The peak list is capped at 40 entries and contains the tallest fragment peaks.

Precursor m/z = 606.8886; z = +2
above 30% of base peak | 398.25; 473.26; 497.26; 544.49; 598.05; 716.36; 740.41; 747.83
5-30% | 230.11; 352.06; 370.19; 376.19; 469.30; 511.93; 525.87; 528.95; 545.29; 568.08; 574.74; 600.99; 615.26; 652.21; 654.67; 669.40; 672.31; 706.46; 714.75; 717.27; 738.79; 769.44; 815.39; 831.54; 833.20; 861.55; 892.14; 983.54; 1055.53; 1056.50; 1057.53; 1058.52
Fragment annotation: 376.19 y1 | 473.26 y2 | 544.49 y3 | 615.26 y4 | 716.36 y5 | 815.39 y6 | 398.25 b2 | 497.26 b3 | 669.40 b5 | 740.41 b6 | 370.19 a2 | 469.30 a3 | 598.05 p-H2O^2+ | 717.27 y5 M+1
Call: (tmt)-PAVTAAPK(tmt) 99%
Elemental formula: C50[13C]8H99N11[15N]2O14 | Calculated mass: 1211.7644 Da | Precursor mass error: -1.4 ppm | Cleavages seen: 6 of 7 | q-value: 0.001 | Protein: Alpha-crystallin B chain (CRYAB, P02511) | Taxon: Homo sapiens | Measured neutral mass: 1211.763 Da

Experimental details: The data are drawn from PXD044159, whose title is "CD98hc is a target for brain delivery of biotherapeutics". Origin (species): Homo sapiens. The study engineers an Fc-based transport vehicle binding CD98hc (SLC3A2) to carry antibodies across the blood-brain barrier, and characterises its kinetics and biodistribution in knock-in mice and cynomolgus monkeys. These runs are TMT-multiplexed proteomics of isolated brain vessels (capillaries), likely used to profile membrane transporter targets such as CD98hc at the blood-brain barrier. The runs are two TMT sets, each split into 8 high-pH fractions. Protease: trypsin. Instrument: Orbitrap Fusion, CID. Fragment tolerance: 0.5 m/z.